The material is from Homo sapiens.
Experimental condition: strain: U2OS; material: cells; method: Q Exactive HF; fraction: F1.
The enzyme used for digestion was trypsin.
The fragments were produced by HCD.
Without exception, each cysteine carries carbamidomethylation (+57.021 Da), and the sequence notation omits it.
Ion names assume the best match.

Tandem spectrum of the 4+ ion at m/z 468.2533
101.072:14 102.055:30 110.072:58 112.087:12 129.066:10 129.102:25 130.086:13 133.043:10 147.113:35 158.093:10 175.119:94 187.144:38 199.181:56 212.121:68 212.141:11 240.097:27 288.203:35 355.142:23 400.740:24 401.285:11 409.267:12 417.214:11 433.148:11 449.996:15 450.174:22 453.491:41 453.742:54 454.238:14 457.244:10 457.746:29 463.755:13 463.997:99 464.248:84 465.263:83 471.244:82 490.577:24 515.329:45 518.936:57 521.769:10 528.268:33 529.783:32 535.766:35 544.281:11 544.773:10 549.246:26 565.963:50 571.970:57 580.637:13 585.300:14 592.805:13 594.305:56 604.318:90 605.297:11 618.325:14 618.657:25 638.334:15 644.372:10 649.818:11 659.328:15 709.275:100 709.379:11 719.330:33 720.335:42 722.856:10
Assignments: 175.119 is y(1) +R | 288.203 is y(2) +L | 401.285 is y(3) +L | 515.329 is y(4) +N | 644.372 is y(5) +E | 400.740 is y(6)++ +R | 465.263 is y(7)++ +E | 529.783 is y(8)++ +E | 594.305 is y(9)++ +E | 722.856 is y(11)++ +QE | 571.970 is y(13)+++ +LR | 471.244 is b(7)++ | 535.766 is b(8)++ +E | 490.577 is b(11)+++ +REN | 528.268 is b(12)+++ +L | 565.963 is b(13)+++ +L | 158.093 is y(1)-NH3 | 585.300 is y(9)-H2O++ | 649.818 is y(10)-H2O++ | 409.267 is b(3)-NH3 | 605.297 is b(9)-NH3++ | 463.997 is precursor-NH3++++ | 101.072 is immonium Q | 102.055 is immonium E | 112.087 is immonium R-NH3 | 464.248 is precursor-NH3++++ isotope
Top hit: RLRQEEEERENLLR 0.99
Modifications: none; Chemical formula: C76H132N28O27; Mass error: +1.3 ppm; Bond coverage: 11 of 13; Stretches of unproven order: L2-R3, Q4-E5